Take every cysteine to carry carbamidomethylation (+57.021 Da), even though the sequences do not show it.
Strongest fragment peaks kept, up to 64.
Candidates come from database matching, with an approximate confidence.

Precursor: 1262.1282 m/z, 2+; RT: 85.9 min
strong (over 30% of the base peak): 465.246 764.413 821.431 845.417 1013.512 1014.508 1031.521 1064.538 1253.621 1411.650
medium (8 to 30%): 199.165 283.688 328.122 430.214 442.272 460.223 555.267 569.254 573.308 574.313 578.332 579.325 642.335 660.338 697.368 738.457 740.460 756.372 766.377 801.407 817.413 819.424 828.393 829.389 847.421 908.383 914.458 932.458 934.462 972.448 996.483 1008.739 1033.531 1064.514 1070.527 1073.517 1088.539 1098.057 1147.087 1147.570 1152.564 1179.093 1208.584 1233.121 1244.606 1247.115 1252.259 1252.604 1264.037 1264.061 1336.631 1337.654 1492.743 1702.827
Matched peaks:
y4: 465.246
y5 +L: 578.332
y6 +W: 764.413
y7 +G: 821.431
y9 +GW: 1064.538
y11 +GS: 1208.584
y12 +Q: 1336.631
y14 +GV: 1492.743
y22^2: 1147.087
b4: 460.223
b5 +L: 573.308
b6 +S: 660.338
b8 +NA: 845.417
b9 +S: 932.458
b10 +V: 1031.521
b11 +G: 1088.539
b17: 1702.827
b6-18: 642.335
b7-18: 756.372
b8-17: 828.393
b10-18: 1013.512
b10-17: 1014.508
b11-18: 1070.527
p-17^2: 1253.621
Top hit: MVTQLSNASVGVQGSGWGWLGFNK 99%
Calculated mass: 2522.2376 Da; Precursor error: +1.7 ppm; Explained intensity: 53%; Backbone bonds with an ion: 15 of 23; From protein: Superoxide dismutase (EDS130_LOCUS14381, A0A814G004); Measured neutral mass: 2522.242 Da; Residues whose order the peaks leave open: M1-V2, T3-Q4, N7-A8, G14-S15, G16-W17, G21-K24

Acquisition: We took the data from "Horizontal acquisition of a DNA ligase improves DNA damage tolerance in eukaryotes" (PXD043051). Taxon: Adineta vaga. Sample details: material: whole animal soluble protein extract. Protease: trypsin. For these measurements the instrument was timsTOF Pro.